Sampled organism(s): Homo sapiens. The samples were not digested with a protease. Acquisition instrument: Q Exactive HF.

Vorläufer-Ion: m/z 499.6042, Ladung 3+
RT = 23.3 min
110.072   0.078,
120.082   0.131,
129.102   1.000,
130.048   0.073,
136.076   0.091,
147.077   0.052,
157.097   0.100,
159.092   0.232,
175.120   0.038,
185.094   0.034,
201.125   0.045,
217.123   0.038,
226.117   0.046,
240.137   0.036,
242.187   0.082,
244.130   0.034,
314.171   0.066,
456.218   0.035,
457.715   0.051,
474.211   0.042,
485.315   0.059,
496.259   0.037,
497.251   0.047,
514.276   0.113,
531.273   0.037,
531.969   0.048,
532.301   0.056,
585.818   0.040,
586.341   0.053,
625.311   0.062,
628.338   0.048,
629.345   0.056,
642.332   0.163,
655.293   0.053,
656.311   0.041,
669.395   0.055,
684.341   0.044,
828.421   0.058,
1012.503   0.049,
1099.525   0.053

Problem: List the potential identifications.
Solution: GVIKSPSWQRPNQ, 99%

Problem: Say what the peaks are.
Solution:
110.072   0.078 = n/a,
120.082   0.131 = n/a,
129.102   1.000 = a2,
130.048   0.073 = y1-NH3,
136.076   0.091 = n/a,
147.077   0.052 = y1,
157.097   0.100 = b2,
159.092   0.232 = Imm-W,
175.120   0.038 = n/a,
185.094   0.034 = internal SP,
201.125   0.045 = n/a,
217.123   0.038 = n/a,
226.117   0.046 = n/a,
240.137   0.036 = n/a,
242.187   0.082 = a3,
244.130   0.034 = n/a,
314.171   0.066 = n/a,
456.218   0.035 = n/a,
457.715   0.051 = n/a,
474.211   0.042 = n/a,
485.315   0.059 = b5,
496.259   0.037 = n/a,
497.251   0.047 = y4-NH3,
514.276   0.113 = y4,
531.273   0.037 = n/a,
531.969   0.048 = n/a,
532.301   0.056 = n/a,
585.818   0.040 = n/a,
586.341   0.053 = n/a,
625.311   0.062 = y5-NH3,
628.338   0.048 = n/a,
629.345   0.056 = n/a,
642.332   0.163 = y5,
655.293   0.053 = n/a,
656.311   0.041 = n/a,
669.395   0.055 = b7,
684.341   0.044 = n/a,
828.421   0.058 = y6,
1012.503   0.049 = y8,
1099.525   0.053 = y9

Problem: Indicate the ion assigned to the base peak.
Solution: The ion observed at m/z 129.102 is a2. It represents the first 2 residues (GV), charge 1+, minus CO.